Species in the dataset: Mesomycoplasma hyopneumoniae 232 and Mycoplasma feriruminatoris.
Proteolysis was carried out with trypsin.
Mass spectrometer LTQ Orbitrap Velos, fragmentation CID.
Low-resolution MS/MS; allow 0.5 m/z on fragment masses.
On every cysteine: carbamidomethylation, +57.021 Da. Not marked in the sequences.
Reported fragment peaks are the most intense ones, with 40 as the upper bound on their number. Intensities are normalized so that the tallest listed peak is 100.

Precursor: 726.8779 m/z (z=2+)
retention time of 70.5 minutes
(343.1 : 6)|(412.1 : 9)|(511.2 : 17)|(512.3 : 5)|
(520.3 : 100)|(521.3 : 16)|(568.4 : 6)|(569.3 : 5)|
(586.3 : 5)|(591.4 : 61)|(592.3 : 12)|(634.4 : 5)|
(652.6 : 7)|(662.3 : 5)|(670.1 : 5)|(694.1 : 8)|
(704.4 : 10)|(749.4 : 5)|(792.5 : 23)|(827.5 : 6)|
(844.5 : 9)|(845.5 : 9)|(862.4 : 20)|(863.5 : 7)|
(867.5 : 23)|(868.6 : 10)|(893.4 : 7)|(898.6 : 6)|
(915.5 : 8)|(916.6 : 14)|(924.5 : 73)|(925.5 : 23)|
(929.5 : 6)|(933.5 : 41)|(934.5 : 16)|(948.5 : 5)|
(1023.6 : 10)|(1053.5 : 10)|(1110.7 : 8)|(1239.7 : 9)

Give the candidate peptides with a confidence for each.
NVESVGYIAPTFR
Confidence in the match: 0.99

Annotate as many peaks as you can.
343.1	b3
412.1	b4-H2O
511.2	b5-H2O
520.3	y4
521.3	y4 iso1
568.4	b6-H2O
586.3	b6
591.4	y5
592.3	y5 iso1
670.1	y12++
704.4	y6
749.4	b7
844.5	b8-H2O
845.5	b8-NH3
862.4	b8
863.5	b8 iso1
867.5	y7
868.6	y7 iso1
915.5	b9-H2O
916.6	b9-NH3
924.5	y8
925.5	y8 iso1
933.5	b9
934.5	b9 iso1
1023.6	y9
1110.7	y10
1239.7	y11

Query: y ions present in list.
y4, y5, y6, y7, y8, y9, y10, y11 and y12.

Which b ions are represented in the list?
b3, b6, b7, b8 and b9.

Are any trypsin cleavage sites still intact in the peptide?
None present.

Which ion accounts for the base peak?
m/z 520.3 is labelled y4, which refers to the last 4 residues (PTFR), charge 1+.